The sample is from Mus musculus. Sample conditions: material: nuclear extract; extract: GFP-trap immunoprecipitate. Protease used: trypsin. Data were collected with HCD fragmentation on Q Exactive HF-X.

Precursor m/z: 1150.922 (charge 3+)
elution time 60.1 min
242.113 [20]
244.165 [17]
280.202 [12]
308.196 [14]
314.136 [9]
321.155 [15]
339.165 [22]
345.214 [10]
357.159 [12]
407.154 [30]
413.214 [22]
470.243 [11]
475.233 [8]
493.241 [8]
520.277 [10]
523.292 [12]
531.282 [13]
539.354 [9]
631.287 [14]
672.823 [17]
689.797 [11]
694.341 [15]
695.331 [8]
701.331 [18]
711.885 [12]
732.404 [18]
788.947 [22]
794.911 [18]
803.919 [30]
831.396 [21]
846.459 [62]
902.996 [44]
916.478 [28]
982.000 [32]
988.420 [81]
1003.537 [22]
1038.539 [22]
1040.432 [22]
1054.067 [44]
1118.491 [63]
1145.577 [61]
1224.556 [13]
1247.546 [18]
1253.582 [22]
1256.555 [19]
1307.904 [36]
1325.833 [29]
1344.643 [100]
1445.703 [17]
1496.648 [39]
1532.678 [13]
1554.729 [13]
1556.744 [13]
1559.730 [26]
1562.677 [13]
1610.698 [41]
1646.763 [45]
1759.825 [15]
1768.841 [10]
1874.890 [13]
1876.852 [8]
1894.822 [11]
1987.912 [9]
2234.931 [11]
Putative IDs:
  KRPSAEHSLSIGSLLDISNTPESSIHYGETPK 90%
Residues whose order the peaks leave open: K1-L14, P21-I25, G28-E29, P31-K32
Assigned peaks: y2 +PK = 244.17; y3 +T = 345.21; y5 +GE = 531.28; y6 +Y = 694.34; y7 +H = 831.40; y12 = 1344.64; y12^2+ = 672.82; y13 +T = 1445.70; y14 +N = 1559.73; y15 +S = 1646.76; y16 +I = 1759.83; y17 +D = 1874.89; b14^2+ = 732.40; b15^2+ +L = 788.95; b16^2+ +D = 846.46; b17^2+ +I = 903.00; b19^2+ +SN = 1003.54; b20^2+ +T = 1054.07; y6-NH3^2+ = 339.17; b5-NH3 = 523.29; internal-PES = 314.14